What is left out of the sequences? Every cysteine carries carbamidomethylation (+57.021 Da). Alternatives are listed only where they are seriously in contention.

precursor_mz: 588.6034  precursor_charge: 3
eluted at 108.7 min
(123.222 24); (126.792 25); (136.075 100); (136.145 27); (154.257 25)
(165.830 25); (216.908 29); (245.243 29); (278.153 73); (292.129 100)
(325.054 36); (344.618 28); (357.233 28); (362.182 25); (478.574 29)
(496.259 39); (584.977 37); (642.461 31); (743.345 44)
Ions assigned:
ion	m/z
y2 +MK	278.153
y4 +AF	496.259
b2 +YQ	292.129
imm. Y	136.075
Assignment: YQLESQENFEAFMK (prob. 0.60)
Observed mass: 1762.788 Da

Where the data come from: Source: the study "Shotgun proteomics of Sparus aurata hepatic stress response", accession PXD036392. This one is from Sparus aurata. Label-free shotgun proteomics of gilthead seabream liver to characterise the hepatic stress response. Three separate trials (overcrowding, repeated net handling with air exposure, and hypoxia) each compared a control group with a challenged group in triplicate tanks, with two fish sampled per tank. Recorded for this sample: material: liver; trial: overcrowding; time: 54 days. Enzymatic digestion was performed using trypsin. Spectrometer: Q Exactive.